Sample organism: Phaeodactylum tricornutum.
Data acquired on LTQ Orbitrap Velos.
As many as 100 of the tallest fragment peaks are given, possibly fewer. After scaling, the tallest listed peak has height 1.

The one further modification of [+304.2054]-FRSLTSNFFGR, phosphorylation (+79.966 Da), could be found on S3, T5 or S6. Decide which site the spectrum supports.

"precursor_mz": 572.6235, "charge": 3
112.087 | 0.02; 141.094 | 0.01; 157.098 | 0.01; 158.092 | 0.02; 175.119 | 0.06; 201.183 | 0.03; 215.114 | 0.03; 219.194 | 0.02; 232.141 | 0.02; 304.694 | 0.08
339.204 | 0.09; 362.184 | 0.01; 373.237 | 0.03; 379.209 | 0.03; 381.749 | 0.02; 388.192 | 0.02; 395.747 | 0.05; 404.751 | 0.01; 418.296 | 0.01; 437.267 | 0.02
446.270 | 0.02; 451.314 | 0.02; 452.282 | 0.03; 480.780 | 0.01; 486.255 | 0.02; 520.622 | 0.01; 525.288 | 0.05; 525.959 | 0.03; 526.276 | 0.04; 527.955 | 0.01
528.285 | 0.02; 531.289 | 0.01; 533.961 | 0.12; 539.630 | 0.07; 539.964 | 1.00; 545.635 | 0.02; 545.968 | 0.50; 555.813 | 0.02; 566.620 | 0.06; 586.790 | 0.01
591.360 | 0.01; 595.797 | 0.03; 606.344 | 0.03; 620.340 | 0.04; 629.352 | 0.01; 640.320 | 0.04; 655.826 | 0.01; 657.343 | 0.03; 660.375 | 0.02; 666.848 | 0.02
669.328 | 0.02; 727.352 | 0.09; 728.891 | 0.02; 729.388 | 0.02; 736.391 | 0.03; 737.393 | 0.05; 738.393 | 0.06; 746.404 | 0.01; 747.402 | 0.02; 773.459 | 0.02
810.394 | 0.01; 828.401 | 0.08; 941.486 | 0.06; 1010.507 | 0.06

S3 bears the modification, and the peptide is [+304.2054]-FRS[+79.9663]LTSNFFGR. Checked against b3^2 at 388.192, y7 at 828.401 and y8 at 941.486: S3 fits, no fit for T5. The signal assigned to y6 at 727.352, y7 at 828.401 and y8 at 941.486 is compatible with S3 and not with S6.

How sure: 0.99
Fragment annotation: imm R-17 112.09 | y1-17 158.09 | y1 175.12 | y2-17 215.11 | y2 232.14 | b2^2 304.69 | b3-98^2 339.20 | y3-17 362.18 | y3 379.21 | b3^2 388.19 | b4-98^2 395.75 | b5-98^2 446.27 | b1 452.28 | b5-18^2 486.26 | y4 526.28 | precursor-98^3 539.96 | precursor-18^3 566.62 | b7-18^2 586.79 | b2-17 591.36 | b7^2 595.80 | b8-98^2 620.34 | y5 640.32 | b8^2 669.33 | y6 727.35 | y7-18 810.39 | y7 828.40 | y8 941.49 | y9-98 1010.51